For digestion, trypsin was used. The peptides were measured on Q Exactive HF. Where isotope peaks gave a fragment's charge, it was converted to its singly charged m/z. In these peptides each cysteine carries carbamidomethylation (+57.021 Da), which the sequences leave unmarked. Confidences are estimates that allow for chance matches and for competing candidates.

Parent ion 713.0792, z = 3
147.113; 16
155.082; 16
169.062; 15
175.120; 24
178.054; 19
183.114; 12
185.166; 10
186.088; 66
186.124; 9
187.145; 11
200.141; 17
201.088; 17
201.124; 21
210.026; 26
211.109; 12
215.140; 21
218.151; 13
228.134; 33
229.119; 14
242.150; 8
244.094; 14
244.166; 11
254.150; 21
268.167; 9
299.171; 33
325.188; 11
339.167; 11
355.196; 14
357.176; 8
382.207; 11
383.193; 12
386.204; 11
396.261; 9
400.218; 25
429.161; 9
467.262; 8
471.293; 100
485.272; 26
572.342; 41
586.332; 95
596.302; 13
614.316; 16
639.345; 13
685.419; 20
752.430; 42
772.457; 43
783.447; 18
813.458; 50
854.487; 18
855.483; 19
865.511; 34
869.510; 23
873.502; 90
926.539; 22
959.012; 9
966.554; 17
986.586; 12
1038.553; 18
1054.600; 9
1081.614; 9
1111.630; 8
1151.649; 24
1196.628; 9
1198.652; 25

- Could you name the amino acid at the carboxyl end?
  Lysine, i.e. K.

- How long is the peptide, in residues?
  It contains 21 residues.

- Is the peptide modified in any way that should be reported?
  No, nothing to report.

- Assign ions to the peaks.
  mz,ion
147.113,y1
155.082,int(PG)
169.062,b2-NH3
186.088,b2
187.145,int(LT-CO)
200.141,y2-H2O
201.124,y2-NH3
215.140,int(LT)
218.151,y2
228.134,int(NL)
244.094,int(NE)
254.150,int(PGV)
268.167,int(PGL)
299.171,b3
325.188,int(PGVA)
339.167,int(NEL-H2O)
355.196,int(TPGV)
357.176,int(NEL)
382.207,b4-H2O
383.193,b4-NH3
396.261,int(PGLK)
400.218,b4
471.293,y5
485.272,int(LKNE)
572.342,y6
639.345,int(PGLKNE)
685.419,y7
772.457,y8
783.447,b15 2+
855.483,y9-H2O
869.510,y17 2+
873.502,y9
986.586,y10
1038.553,b10
1151.649,b11

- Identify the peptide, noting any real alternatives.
  ANLTPGLKNELITSLTPGVAK, 99%

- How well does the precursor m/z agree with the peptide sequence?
  The m/z calculates to 713.0791, so the error is +0.2 ppm.